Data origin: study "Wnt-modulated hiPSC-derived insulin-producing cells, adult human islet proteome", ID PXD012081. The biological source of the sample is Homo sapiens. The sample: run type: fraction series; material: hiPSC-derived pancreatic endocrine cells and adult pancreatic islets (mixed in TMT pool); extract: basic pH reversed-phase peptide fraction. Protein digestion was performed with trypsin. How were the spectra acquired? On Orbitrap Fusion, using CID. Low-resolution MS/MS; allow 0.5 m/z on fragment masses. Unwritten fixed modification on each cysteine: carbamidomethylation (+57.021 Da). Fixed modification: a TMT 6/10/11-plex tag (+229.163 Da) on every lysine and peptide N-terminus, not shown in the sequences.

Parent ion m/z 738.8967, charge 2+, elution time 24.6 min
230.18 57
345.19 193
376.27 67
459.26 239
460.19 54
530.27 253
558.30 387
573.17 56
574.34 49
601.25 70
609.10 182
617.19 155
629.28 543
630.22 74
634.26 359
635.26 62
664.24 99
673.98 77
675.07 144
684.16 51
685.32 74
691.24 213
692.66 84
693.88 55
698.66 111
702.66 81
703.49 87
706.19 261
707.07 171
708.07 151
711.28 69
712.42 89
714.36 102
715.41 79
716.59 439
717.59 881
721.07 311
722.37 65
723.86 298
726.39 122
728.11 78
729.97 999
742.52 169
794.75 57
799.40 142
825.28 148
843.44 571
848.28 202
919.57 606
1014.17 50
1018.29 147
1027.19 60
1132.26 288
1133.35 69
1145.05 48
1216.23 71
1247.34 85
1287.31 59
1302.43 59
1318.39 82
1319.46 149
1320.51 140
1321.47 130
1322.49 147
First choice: DNVALTPSSTSR
Estimated probability: 99%
Mods: only the fixed ones; Calculated mass: 1475.7783 Da; Share of listed intensity explained: 45%; Protein: Protein sidekick-1 (SDK1, Q7Z5N4); Taxon: Homo sapiens; Precursor neutral mass: 1475.779 Da
Interpreted peaks: 634.26: y6; 848.28: y8 +LT; 919.57: y9 +A; 1018.29: y10 +V; 345.19: b1 +D; 459.26: b2 +N; 558.30: b3 +V; 629.28: b4 +A; 742.52: b5 +L; 843.44: b6 +T; 617.19: y6-NH3; 530.27: a3; 601.25: a4; 714.36: a5; 729.97: p-H2O 2+; 630.22: b4 iso1; 635.26: y6 iso1